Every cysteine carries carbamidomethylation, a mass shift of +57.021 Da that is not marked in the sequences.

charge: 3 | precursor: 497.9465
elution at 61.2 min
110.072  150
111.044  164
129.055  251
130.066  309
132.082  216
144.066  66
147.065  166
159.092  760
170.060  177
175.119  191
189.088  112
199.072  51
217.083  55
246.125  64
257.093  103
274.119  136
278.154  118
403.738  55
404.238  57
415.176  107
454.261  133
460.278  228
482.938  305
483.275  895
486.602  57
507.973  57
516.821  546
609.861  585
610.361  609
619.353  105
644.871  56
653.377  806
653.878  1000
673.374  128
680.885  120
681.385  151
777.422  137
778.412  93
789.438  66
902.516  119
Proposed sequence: WSWLLFRSLQR
Assignment confidence: 99%
Alternatives: none close
Molecular formula: C72H106N20O15
Calculated monoisotopic mass: 1490.8147 Da
Mass error: +2.0 ppm
Intensity explained: 54%
From protein: Diphthine methyltransferase (DPH7, Q9BTV6)
Location: 340-350
Species: Homo sapiens
Order not shown by the fragments: F6-Q10
Peak assignments: imm. W 159.092; y1 175.119; a2 246.125; b2 274.119; y6^2+ 403.738; y7^2+ 460.278; y8^2+ 516.821; y9^2+ 609.861; y9^2+ iso1 610.361; y10^2+ 653.377; y10^2+ iso1 653.878; y6-NH3 789.438; y7-NH3 902.516

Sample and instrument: Sample source (organism): Homo sapiens. For these spectra the fragmentation method was HCD.